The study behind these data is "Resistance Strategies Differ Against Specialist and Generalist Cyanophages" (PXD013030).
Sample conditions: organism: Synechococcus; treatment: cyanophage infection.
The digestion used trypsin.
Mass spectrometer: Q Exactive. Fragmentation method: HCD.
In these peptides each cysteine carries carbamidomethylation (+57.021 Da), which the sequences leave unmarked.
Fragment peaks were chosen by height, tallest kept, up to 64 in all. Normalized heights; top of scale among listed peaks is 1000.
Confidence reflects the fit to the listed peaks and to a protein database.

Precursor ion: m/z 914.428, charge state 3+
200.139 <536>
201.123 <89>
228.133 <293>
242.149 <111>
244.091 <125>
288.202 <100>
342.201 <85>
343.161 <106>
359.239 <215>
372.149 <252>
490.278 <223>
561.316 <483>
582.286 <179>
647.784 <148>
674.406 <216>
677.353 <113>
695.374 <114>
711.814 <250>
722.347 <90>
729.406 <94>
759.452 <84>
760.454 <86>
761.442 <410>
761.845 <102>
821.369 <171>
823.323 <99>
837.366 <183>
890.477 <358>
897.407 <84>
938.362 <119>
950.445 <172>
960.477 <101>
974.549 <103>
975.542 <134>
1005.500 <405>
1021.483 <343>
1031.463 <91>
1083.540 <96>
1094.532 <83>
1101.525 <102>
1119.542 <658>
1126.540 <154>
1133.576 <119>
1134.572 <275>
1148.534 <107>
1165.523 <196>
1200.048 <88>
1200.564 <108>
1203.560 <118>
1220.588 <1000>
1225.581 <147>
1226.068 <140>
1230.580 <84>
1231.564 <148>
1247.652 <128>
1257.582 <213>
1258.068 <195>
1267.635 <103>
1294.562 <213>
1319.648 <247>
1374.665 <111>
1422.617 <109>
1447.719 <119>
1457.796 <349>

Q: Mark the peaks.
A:
| m/z | ion |
|---|---|
| 200.139 | a2 |
| 201.123 | int(VT) |
| 228.133 | b2 |
| 288.202 | y2 |
| 343.161 | b3 |
| 359.239 | y3 |
| 490.278 | y4 |
| 561.316 | y5 |
| 647.784 | b11++ |
| 674.406 | y6 |
| 711.814 | b12++ |
| 823.323 | b7 |
| 890.477 | y8 |
| 938.362 | b8 |
| 1005.500 | y9 |
| 1101.525 | y10-H2O |
| 1119.542 | y10 |
| 1126.540 | y20++ |
| 1165.523 | b10 |
| 1203.560 | y11-NH3 |
| 1220.588 | y11 |
| 1225.581 | y22-CH4SO++ |
| 1257.582 | y22++ |
| 1294.562 | b11 |
| 1319.648 | y12 |
| 1422.617 | b12 |
| 1447.719 | y13 |

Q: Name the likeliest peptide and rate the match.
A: NLDM[+15.9949]SM[+15.9949]VDKVEQVTNDESIAMALR
Posterior probability: 0.99

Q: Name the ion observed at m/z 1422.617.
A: m/z 1422.617 represents b12, namely the first 12 residues (NLDMSMVDKVEQ), charge 1+.

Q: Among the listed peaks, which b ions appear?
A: b2, b3, b7, b8, b10, b11 and b12.